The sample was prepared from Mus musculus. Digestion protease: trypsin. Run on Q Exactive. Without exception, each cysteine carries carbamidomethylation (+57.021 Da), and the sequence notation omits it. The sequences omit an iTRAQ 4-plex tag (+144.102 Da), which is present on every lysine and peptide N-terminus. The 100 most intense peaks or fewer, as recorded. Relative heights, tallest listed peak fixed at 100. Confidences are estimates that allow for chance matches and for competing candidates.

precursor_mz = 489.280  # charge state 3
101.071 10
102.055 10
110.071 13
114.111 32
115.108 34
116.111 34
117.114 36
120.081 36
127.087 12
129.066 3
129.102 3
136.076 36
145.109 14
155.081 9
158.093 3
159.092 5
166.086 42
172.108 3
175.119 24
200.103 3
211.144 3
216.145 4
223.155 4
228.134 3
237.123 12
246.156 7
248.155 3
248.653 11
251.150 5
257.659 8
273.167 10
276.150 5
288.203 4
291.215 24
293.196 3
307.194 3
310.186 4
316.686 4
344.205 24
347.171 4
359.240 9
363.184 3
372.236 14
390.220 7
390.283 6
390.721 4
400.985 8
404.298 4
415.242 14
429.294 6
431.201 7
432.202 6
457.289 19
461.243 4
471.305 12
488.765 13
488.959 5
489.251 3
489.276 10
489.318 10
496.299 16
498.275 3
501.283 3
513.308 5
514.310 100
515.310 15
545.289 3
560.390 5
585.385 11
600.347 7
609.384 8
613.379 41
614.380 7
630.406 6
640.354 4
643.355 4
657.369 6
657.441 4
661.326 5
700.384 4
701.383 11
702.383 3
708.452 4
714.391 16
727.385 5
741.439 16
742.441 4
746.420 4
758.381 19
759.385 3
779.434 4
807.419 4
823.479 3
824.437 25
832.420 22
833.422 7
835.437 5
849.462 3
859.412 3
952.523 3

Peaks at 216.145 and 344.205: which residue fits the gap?
Observed difference: 128.060. Matching residue: glutamine (Q). Residue mass: 128.059.

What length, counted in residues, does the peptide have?
12 residues long.

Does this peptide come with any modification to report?
None to report.

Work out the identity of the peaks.
| m/z | ion |
|---|---|
| 514.31 | b4 |
| 117.11 | tag reporter |
| 115.11 | tag reporter |
| 116.11 | tag reporter |
| 114.11 | tag reporter |
| 344.21 | b2 |
| 175.12 | y1 |
| 758.38 | b6 |
| 496.30 | y4 |
| 515.31 | b4 13C |
| 145.11 | whole tag |
| 415.24 | b3 |
| 110.07 | immonium H |
| 248.65 | y4++ |
| 489.28 | prec+++ |
| 102.06 | immonium E |
| 101.07 | immonium Q |
| 359.24 | y3 |
| 609.38 | y5 |
| 246.16 | y2 |
| 643.36 | b5 |
| 216.15 | b1 |
| 708.45 | y6 |
| 545.29 | b9-H2O++ |
| 823.48 | y7 |
| 158.09 | y1-NH3 |
| 952.52 | y8 |
| 759.39 | b6 13C |

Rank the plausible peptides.
AQAVEDVLHIAR, 99%